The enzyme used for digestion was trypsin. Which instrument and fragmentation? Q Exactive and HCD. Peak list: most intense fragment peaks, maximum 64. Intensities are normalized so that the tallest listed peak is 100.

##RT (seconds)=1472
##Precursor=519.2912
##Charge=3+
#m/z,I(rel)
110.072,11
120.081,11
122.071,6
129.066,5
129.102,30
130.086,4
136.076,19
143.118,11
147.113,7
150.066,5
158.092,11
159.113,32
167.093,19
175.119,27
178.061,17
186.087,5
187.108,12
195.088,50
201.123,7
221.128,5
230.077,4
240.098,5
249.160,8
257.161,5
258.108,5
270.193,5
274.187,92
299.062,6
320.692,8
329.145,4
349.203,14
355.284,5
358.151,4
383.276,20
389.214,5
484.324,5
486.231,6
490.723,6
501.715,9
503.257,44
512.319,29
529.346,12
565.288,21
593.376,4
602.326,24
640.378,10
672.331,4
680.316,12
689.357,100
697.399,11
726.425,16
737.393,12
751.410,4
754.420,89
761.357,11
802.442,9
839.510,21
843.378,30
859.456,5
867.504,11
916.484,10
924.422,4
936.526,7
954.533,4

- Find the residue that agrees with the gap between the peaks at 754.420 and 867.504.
  A difference of 113.084 is observed; it matches leucine or isoleucine (L/I), residue mass 113.084.

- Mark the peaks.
  y1-NH3 158.092
int. SV-CO 159.113
y1 175.119
int. QG 186.087
int. SV 187.108
int. IS 201.123
int. ND 230.077
int. EQ-H2O 240.098
y2-NH3 257.161
int. EQ 258.108
b2 270.193
y2 274.187
b5 2+ 320.692
int. VND 329.145
b6 2+ 349.203
a3 355.284
b3 383.276
y3 389.214
a4 484.324
y4-NH3 486.231
y4 503.257
b4 512.319
y5 602.326
b5 640.378
y6-NH3 672.331
y6 689.357
b6 697.399
a7 726.425
b7-NH3 737.393
b7 754.420
y7 802.442
a8 839.510
y8 859.456
b8 867.504
y9 916.484
b9-H2O 936.526
b9 954.533

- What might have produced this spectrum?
  RLIEQGGISVNDVR - almost certain, 99%
Probable co-eluting peptide: GHYDFGWR, 2+, precursor 519.23. Ions: b2 195.088, b3 358.151, y4 565.288, y5 680.316, y6 843.378